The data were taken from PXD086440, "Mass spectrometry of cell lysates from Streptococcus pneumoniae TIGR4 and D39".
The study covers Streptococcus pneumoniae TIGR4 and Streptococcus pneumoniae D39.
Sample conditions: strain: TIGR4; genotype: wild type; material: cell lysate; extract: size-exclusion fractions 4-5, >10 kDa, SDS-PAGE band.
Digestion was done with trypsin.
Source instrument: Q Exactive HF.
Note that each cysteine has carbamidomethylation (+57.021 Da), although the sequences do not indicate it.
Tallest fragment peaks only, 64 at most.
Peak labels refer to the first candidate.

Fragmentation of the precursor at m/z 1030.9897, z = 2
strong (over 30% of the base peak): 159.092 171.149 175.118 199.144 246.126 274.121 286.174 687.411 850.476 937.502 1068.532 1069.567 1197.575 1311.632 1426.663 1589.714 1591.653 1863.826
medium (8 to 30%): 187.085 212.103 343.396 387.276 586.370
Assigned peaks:
175.118,y1
387.276,y3
586.370,y5
687.411,y6
850.476,y7
937.502,y8
1068.532,y9
1197.575,y10
1311.632,y11
1426.663,y12
1589.714,y13
199.144,b2
286.174,b3
171.149,a2
159.092,immonium W
Call: VVSWYDNEMSYTAQLVR [99%]
Modified residues: none
Elemental formula: C92H137N23O29S
Calculated mass: 2059.9673 Da
Precursor error: -1.2 ppm
Backbone bonds with an ion: 13 of 16
Protein: Glyceraldehyde-3-phosphate dehydrogenase (gap, A0A0H2ZNS0)
Position in protein: 309-325
Organism: Streptococcus pneumoniae
Measured neutral mass: 2059.965 Da
Order taken from the database: A13-Q14, L15-V16